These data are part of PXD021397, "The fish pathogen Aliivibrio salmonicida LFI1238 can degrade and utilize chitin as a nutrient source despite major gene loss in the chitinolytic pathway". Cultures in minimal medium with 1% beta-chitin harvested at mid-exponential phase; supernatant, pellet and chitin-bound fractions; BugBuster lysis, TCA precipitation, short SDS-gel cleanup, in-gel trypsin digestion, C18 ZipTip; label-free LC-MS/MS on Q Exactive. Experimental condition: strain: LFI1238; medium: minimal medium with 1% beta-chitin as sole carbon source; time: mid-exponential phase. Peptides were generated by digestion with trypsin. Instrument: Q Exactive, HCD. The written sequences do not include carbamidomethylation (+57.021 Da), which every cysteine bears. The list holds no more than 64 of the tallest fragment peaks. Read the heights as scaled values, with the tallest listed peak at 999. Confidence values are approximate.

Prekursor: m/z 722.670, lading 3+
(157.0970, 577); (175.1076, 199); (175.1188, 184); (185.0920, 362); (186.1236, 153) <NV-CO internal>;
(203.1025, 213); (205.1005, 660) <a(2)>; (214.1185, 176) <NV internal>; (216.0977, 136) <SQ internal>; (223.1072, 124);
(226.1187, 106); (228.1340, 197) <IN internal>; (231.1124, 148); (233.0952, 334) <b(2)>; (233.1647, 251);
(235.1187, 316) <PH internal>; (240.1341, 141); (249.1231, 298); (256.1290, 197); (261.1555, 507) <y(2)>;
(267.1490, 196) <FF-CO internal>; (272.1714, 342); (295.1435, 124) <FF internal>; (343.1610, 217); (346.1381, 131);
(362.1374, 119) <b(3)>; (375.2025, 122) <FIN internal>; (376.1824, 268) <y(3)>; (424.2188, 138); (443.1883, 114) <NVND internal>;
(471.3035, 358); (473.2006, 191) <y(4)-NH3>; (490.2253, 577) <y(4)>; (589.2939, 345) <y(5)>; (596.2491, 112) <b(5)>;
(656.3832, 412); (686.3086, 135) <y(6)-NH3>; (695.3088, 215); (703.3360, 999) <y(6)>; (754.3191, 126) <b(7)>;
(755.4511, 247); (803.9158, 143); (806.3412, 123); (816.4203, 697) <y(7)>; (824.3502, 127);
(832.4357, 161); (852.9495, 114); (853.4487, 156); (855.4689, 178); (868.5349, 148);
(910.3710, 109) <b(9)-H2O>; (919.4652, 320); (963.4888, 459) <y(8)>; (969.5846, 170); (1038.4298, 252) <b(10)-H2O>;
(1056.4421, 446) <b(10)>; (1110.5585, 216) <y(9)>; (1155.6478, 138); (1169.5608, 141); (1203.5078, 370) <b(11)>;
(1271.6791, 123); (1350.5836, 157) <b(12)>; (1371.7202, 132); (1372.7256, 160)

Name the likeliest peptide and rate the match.
TMEPHSASSQFFINVNDNK (0.99)
Looks chimeric with: TTASVVAYTDGETLVGQPAKR/3 at m/z 722.05, with y(1) 175.1188, b(2) 203.1025, y(4) 471.3035, y(6) 656.3832, y(7) 755.4511, y(8) 868.5349, y(9) 969.5846, y(11) 1155.6478, y(13) 1371.7202